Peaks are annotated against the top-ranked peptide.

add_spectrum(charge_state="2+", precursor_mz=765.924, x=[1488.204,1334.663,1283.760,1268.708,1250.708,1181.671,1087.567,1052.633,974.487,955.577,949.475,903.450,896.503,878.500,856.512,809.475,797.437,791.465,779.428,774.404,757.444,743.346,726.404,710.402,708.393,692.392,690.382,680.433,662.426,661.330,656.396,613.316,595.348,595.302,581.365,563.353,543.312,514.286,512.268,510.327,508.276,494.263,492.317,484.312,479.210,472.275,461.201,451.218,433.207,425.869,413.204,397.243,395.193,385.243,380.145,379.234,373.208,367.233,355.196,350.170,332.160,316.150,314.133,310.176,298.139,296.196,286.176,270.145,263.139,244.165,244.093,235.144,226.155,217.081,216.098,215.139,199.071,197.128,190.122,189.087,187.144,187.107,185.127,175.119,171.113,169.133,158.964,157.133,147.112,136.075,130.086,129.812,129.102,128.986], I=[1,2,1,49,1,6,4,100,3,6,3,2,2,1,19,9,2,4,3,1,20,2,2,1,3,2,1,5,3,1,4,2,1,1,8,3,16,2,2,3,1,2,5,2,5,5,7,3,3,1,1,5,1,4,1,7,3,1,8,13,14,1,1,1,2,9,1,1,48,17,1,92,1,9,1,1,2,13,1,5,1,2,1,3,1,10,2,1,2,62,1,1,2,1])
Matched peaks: 147.11: y1 +K; 244.17: y2 +P; 373.21: y3 +E; 472.28: y4 +V; 543.31: y5 +A; 656.40: y6 +I; 757.44: y7 +T; 856.51: y8 +V; 955.58: y9 +V; 1052.63: y10 +P; 1181.67: y11 +E; 1268.71: y12 +S; 263.14: b2 +YV; 350.17: b3 +S; 479.21: b4 +E; 774.40: b7 +PVV; 129.10: y1-H2O; 130.09: y1-NH3; 226.16: y2-H2O; 355.20: y3-H2O; 332.16: b3-H2O; 461.20: b4-H2O; 235.14: a2; 451.22: a4; 157.13: int IA-CO; 169.13: int PV-CO; 171.11: int AV; 185.13: int IA; 187.11: int VS; 187.14: int TI-CO; 189.09: int SE-CO; 197.13: int PV; 199.07: int SE-H2O; 215.14: int TI; 217.08: int SE; 286.18: int TIA; 296.20: int PVV; 298.14: int VSE-H2O; 314.13: int SEP; 316.15: int VSE; 385.24: int VTIA; 397.24: int PVVT; 413.20: int VSEP; 510.33: int PVVTI; 581.37: int PVVTIA; 136.08: imm. Y
Best candidate: YVSEPVVTIAVEPK
Certainty: 99%
Mods: none
Molecular formula: C71H115N15O22
Monoisotopic mass: 1529.8341 Da
Intensity explained: 85%
Backbone bonds with an ion: 12 of 13
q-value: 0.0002

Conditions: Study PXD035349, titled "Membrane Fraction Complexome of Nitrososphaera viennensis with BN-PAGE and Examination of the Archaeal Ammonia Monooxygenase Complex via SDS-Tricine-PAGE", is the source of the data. The sample derives from Nitrososphaera viennensis EN76. The study characterises the membrane protein complexes of the ammonia-oxidizing archaeon Nitrososphaera viennensis to determine the subunit composition of the ammonia monooxygenase (AMO) complex. Membrane proteins from bioreactor-grown cells were separated by blue native PAGE, and gel bands were analysed by proteomics. The main AMO band was further resolved by SDS-Tricine-PAGE, and an AmoC band was digested with trypsin, chymotrypsin or GluC to distinguish AmoC homologs. Recorded for this sample: strain: EN76; material: membrane fraction; medium: freshwater medium with ammonium chloride and pyruvate; setting: continuous bioreactor culture; extract: n-dodecyl-beta-D-maltoside solubilised membrane proteins, gel bands. enzyme=trypsin. For these measurements the instrument was Q Exactive HF. Fragment m/z values are singly charged equivalents where a charge could be assigned, and as recorded otherwise.